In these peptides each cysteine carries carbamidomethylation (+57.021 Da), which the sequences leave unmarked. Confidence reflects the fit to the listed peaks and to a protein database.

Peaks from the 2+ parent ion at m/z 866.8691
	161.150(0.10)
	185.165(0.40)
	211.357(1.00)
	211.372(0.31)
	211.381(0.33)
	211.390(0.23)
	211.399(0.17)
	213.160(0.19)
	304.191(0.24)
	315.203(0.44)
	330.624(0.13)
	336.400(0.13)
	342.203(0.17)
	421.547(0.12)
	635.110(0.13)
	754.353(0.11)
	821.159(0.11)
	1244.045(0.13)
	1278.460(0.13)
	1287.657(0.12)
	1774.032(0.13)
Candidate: IVEICEM(ox)HDCDPAK (probable, 90%)
Modified residues: oxidation on M7
Precursor error: -1.7 ppm
Share of listed intensity explained: 28%
Cleavages seen: 4 of 13
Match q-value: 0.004
From protein: Chromophore lyase CpcS/CpeS 2 (cpcS2, P73092)
Position in protein: 47-60
Measured neutral mass: 1731.724 Da
Fragment assignments:
  185.165 a2
  213.160 b2
  315.203 y3
  342.203 b3
  1278.460 y10

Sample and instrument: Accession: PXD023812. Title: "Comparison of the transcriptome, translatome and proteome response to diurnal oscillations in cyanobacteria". Organism of origin: Synechocystis sp. PCC 6803 substr. GT-I. Proteins were cut into peptides with trypsin. How were the spectra acquired? On Q Exactive HF, using HCD.